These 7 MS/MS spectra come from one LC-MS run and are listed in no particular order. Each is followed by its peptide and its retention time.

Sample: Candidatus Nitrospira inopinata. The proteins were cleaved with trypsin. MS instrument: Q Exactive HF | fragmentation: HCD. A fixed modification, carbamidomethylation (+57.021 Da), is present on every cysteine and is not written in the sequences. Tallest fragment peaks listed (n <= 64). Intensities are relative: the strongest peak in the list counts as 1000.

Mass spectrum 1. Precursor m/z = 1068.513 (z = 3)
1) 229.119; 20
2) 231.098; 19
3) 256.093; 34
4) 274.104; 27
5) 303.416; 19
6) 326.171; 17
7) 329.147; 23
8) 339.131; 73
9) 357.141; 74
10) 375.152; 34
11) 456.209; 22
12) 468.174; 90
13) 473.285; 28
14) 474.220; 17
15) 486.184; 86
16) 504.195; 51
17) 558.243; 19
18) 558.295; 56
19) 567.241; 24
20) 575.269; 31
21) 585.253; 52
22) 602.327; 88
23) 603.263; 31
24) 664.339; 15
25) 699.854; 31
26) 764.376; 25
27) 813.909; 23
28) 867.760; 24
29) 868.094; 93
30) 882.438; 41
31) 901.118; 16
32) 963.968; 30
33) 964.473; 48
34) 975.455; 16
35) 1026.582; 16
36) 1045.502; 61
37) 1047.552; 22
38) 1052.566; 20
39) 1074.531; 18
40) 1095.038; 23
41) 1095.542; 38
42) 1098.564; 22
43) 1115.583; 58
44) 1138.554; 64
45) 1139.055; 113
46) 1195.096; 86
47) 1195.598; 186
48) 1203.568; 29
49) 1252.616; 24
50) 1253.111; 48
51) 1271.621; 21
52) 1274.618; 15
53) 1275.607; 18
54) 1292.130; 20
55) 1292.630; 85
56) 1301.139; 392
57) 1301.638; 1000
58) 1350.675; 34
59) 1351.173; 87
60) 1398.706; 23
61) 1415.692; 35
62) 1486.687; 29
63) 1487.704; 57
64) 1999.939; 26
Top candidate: ETGSEVPDLSVYYHVEAPDERLDELANR
Chance of being right: 0.99
Annotation:
- 231.098: b_2
- 256.093: GSE-H2O internal
- 274.104: GSE internal
- 326.171: EVP internal
- 357.141: b_4-H2O
- 375.152: b_4
- 473.285: y_4
- 486.184: b_5-H2O
- 504.195: b_5
- 558.295: y_9++
- 575.269: a_6
- 585.253: b_6-H2O
- 602.327: y_5
- 603.263: b_6
- 664.339: y_11++
- 699.854: y_12++
- 764.376: y_13++
- 813.909: y_14++
- 882.438: y_15++
- 963.968: y_16++
- 964.473: y_16++ iso1
- 1045.502: y_17++
- 1095.038: y_18++
- 1095.542: y_18++ iso1
- 1098.564: y_9-NH3
- 1115.583: y_9
- 1138.554: y_19++
- 1139.055: y_19++ iso1
- 1195.096: y_20++
- 1195.598: y_20++ iso1
- 1252.616: y_21++
- 1253.111: y_21++ iso1
- 1292.130: y_22-H2O++
- 1292.630: y_22-NH3++
- 1301.139: y_22++
- 1301.638: y_22++ iso1
- 1350.675: y_23++
- 1351.173: y_23++ iso1
- 1398.706: y_12
Elution time: 50.9 minutes

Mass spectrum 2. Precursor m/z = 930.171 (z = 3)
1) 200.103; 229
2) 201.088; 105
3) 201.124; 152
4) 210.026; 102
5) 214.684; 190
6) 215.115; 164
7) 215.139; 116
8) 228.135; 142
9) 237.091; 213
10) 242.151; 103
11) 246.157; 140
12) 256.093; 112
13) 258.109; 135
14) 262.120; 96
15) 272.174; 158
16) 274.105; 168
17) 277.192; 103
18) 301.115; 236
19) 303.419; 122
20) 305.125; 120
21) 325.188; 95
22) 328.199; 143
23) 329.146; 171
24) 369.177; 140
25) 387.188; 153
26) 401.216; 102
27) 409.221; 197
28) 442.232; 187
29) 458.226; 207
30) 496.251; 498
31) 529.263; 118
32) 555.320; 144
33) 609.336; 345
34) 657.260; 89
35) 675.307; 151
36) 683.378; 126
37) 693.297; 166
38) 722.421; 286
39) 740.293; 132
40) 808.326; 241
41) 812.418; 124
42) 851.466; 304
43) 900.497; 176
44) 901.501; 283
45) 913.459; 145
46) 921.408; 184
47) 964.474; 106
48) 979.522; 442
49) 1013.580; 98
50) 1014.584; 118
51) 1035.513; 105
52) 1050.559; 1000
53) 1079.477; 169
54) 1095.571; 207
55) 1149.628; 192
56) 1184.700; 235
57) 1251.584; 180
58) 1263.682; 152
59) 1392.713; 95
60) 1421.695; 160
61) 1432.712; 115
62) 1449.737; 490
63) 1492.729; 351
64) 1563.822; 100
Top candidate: LAEQLGAETVTLIGENVAQEILSYAR
Chance of being right: 0.99
Annotation:
- 200.103: AQ internal
- 201.088: AE internal
- 201.124: TV internal
- 215.139: TL internal
- 242.151: QL internal
- 246.157: y_2
- 258.109: EQ internal
- 301.115: GEN internal
- 329.146: AEQ internal
- 409.221: y_3
- 442.232: b_4
- 496.251: y_4
- 555.320: b_5
- 609.336: y_5
- 683.378: b_7
- 722.421: y_6
- 812.418: b_8
- 851.466: y_7
- 913.459: b_9
- 979.522: y_8
- 1050.559: y_9
- 1095.571: b_11-H2O
- 1149.628: y_10
- 1263.682: y_11
- 1392.713: y_12
- 1432.712: y_13-NH3
- 1449.737: y_13
Elution time: 90.4 minutes

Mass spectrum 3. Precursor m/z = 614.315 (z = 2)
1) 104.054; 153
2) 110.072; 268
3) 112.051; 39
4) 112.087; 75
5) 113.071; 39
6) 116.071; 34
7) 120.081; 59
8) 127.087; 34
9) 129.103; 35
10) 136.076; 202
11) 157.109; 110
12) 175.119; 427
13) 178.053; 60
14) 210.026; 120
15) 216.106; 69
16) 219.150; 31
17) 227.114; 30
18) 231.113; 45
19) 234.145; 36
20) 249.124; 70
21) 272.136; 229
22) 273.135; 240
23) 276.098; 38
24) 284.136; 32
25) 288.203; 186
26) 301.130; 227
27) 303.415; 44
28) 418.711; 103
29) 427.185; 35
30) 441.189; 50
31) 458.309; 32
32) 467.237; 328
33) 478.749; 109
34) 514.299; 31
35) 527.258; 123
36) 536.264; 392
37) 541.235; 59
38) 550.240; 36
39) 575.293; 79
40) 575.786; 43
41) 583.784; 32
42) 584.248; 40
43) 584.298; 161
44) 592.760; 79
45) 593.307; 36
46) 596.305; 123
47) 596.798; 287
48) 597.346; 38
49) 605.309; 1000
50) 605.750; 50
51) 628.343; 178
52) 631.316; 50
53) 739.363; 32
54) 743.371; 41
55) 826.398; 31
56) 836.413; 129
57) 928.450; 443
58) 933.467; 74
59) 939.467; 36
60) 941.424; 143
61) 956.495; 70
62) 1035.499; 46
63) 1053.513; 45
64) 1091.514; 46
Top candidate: RDGRDNPLER
Chance of being right: 0.99
Annotation:
- 112.087: immonium R-NH3
- 157.109: y_1-H2O
- 175.119: y_1
- 272.136: b_2
- 478.749: y_8++
- 514.299: y_4
- 527.258: b_9++
- 536.264: y_9++
- 605.309: precursor-H2O++
- 628.343: y_5
- 743.371: y_6
- 939.467: y_8-NH3
- 956.495: y_8
- 1035.499: b_9-H2O
- 1053.513: b_9
Elution time: 11.2 minutes

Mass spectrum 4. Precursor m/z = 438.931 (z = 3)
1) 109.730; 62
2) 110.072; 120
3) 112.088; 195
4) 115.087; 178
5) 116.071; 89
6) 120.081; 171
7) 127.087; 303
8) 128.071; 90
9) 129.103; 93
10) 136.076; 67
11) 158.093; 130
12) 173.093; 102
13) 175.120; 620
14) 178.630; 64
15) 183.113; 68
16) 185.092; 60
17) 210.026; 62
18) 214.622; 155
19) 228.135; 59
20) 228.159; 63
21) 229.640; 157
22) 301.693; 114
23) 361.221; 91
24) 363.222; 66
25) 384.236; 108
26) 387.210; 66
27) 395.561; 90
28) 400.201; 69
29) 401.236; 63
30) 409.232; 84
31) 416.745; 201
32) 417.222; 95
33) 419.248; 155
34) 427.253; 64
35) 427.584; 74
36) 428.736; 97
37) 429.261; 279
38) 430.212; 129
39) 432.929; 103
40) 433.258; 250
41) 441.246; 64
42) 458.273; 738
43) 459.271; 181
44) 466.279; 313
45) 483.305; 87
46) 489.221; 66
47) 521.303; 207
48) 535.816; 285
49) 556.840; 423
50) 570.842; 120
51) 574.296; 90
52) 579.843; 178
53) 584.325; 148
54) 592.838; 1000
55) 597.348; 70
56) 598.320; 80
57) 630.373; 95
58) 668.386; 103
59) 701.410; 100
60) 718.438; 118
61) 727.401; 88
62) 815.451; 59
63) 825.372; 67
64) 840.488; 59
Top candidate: LNRVFARPSVR
Chance of being right: 0.99
Annotation:
- 112.088: immonium R-NH3
- 120.081: immonium F
- 158.093: y_1-NH3
- 175.120: y_1
- 185.092: PS internal
- 228.135: b_2
- 229.640: y_4++
- 361.221: y_3
- 363.222: y_9+++
- 384.236: b_3
- 401.236: y_10+++
- 416.745: y_7++
- 429.261: b_7++
- 432.929: precursor-H2O+++
- 433.258: precursor-NH3+++
- 441.246: y_4-NH3
- 458.273: y_4
- 466.279: y_8++
- 483.305: b_4
- 521.303: b_9++
- 535.816: y_9-NH3++
- 570.842: b_10++
- 592.838: y_10-NH3++
- 597.348: y_5-NH3
- 630.373: b_5
- 668.386: y_6-NH3
- 701.410: b_6
- 815.451: y_7-NH3
- 840.488: b_7-NH3
Elution time: 15.6 minutes

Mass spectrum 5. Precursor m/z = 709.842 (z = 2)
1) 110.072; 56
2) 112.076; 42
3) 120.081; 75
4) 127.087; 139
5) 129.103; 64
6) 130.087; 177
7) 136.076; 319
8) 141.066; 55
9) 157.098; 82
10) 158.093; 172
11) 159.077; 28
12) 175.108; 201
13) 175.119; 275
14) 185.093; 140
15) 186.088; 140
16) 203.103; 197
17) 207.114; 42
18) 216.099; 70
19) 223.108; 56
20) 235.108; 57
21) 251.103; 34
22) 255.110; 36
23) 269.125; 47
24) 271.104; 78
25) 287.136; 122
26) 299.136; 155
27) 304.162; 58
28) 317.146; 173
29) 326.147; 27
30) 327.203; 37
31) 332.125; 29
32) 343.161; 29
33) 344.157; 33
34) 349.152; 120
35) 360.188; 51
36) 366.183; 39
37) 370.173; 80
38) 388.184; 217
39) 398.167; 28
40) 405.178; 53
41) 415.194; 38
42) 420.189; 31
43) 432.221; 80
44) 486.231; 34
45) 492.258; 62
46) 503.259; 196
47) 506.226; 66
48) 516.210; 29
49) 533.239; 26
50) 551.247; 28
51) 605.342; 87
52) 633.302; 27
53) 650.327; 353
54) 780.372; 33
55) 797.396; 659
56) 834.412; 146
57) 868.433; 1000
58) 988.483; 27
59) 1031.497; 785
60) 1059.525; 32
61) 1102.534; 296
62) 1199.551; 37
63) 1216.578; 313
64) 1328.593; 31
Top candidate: TTNAYAFFAQER
Chance of being right: 0.99
Annotation:
- 120.081: immonium F
- 136.076: immonium Y
- 158.093: y_1-NH3
- 175.108: a_2
- 175.119: y_1
- 185.093: b_2-H2O
- 186.088: NA internal
- 203.103: b_2
- 207.114: AY-CO internal
- 216.099: TN internal
- 235.108: AY internal
- 287.136: y_2-NH3
- 299.136: b_3-H2O
- 304.162: y_2
- 317.146: b_3
- 349.152: NAY internal
- 360.188: a_4
- 366.183: AFF internal
- 370.173: b_4-H2O
- 388.184: b_4
- 415.194: y_3-NH3
- 420.189: NAYA internal
- 432.221: y_3
- 486.231: y_4-NH3
- 503.259: y_4
- 533.239: b_5-H2O
- 551.247: b_5
- 633.302: y_5-NH3
- 650.327: y_5
- 780.372: y_6-NH3
- 797.396: y_6
- 868.433: y_7
- 1031.497: y_8
- 1102.534: y_9
- 1199.551: y_10-NH3
- 1216.578: y_10
Elution time: 38.4 minutes

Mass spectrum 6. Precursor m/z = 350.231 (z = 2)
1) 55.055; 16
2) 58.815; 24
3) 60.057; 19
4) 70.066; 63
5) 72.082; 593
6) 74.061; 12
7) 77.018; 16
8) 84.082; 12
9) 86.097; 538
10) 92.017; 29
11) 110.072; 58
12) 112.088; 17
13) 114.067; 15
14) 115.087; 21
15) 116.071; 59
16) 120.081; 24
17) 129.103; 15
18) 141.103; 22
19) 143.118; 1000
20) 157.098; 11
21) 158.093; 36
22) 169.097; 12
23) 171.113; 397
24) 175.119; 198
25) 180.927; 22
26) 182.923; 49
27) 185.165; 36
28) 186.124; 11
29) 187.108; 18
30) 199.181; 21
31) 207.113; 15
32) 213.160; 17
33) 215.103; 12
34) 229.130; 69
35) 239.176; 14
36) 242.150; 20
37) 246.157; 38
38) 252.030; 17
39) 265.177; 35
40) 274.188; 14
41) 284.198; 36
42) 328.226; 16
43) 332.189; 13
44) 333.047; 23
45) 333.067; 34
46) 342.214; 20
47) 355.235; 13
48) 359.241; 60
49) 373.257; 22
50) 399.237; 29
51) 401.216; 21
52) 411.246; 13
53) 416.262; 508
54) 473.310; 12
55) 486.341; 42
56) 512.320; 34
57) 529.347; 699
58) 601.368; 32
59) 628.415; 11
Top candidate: AVLGLAR
Chance of being right: 0.99
Annotation:
- 72.082: immonium V
- 86.097: immonium L/I
- 112.088: immonium R-NH3
- 143.118: a_2
- 158.093: y_1-NH3
- 171.113: b_2
- 175.119: y_1
- 185.165: VL-CO internal
- 213.160: VL internal
- 229.130: y_2-NH3
- 242.150: GLA internal
- 246.157: y_2
- 265.177: y_5++
- 284.198: b_3
- 342.214: y_3-NH3
- 355.235: LGLA internal
- 359.241: y_3
- 399.237: y_4-NH3
- 416.262: y_4
- 512.320: y_5-NH3
- 529.347: y_5
- 628.415: y_6
Elution time: 20.6 minutes

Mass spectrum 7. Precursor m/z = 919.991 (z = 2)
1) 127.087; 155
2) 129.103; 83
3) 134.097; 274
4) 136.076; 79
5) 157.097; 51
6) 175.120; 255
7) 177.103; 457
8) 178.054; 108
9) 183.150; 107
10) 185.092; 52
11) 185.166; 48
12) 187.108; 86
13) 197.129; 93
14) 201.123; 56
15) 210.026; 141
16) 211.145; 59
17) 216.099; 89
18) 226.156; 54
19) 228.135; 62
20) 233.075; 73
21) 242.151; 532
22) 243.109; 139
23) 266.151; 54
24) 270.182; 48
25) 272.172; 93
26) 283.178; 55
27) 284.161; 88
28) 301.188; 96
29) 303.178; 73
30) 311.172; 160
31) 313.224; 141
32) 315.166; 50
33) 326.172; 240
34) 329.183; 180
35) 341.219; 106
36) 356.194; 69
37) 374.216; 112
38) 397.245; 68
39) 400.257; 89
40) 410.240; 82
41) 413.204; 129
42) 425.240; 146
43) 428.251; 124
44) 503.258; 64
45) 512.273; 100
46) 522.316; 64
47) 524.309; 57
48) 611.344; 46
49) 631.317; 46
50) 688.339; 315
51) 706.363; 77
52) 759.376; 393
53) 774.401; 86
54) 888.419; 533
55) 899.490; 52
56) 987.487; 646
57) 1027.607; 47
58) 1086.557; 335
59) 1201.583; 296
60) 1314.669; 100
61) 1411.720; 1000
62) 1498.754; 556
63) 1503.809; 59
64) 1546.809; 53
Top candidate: AGLVSPLDVVEAGQEAQR
Chance of being right: 0.99
Annotation:
- 157.097: SP-CO internal
- 175.120: y_1
- 183.150: PL-CO internal
- 185.092: SP internal
- 187.108: VS internal
- 211.145: PL internal
- 242.151: b_3
- 266.151: VSP-H2O internal
- 270.182: GLV internal
- 284.161: VSP internal
- 303.178: y_2
- 313.224: a_4
- 326.172: PLD internal
- 341.219: b_4
- 374.216: y_3
- 397.245: LVSP internal
- 400.257: a_5
- 410.240: b_5-H2O
- 413.204: SPLD internal
- 425.240: PLDV internal
- 428.251: b_5
- 503.258: y_4
- 524.309: PLDVV internal
- 631.317: y_5
- 688.339: y_6
- 706.363: y_13++
- 759.376: y_7
- 888.419: y_8
- 987.487: y_9
- 1086.557: y_10
- 1201.583: y_11
- 1314.669: y_12
- 1411.720: y_13
- 1498.754: y_14
Elution time: 50.1 minutes